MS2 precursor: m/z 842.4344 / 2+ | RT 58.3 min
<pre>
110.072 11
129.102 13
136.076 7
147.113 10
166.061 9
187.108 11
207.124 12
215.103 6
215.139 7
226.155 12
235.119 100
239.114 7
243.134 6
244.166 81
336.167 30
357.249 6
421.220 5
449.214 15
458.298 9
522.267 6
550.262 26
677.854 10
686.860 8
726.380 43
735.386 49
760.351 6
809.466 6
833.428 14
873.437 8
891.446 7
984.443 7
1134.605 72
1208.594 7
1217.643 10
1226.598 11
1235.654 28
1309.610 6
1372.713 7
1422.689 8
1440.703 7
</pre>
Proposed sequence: N(+0.98)VPHTPSSYIETLPK
How sure: 99%
Other possibilities: none close
Mods: deamidation on N1
Elemental formula: C76H118N18O25
Calculated mass: 1682.8516 Da
Mass error: +1.6 ppm
Matched intensity: 92%
Cleavages seen: 9 of 14
Source protein: Nucleosome assembly protein 1-like 4 (NAP1L4, Q99733)
Species: Homo sapiens
Measured neutral mass: 1682.854 Da
Ion assignments:
<pre>
110.072 11 imm. H
129.102 13 y1-H2O
136.076 7 imm. Y
147.113 10 y1
166.061 9 unknown
187.108 11 a2
207.124 12 int(PH-CO)
215.103 6 b2
215.139 7 int(TL)
226.155 12 y2-H2O
235.119 100 int(PH)
239.114 7 int(HT)
243.134 6 int(IE)
244.166 81 y2
336.167 30 int(PHT)
357.249 6 y3
421.220 5 a4
449.214 15 b4
458.298 9 y4
522.267 6 a5
550.262 26 b5
677.854 10 y12-H2O 2+
686.860 8 y12 2+
726.380 43 y13-H2O 2+
735.386 49 y13 2+
760.351 6 unknown
809.466 6 unknown
833.428 14 prec-H2O 2+
873.437 8 unknown
891.446 7 unknown
984.443 7 b9
1134.605 72 y10
1208.594 7 unknown
1217.643 10 y11-H2O
1226.598 11 unknown
1235.654 28 y11
1309.610 6 b12-H2O
1372.713 7 y12
1422.689 8 b13-H2O
1440.703 7 b13
</pre>

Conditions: The biological material was derived from Homo sapiens. Sample conditions: material: bladder tissue; method: LC-MS/MS, Q Exactive HF. Precursor fragmentation: HCD.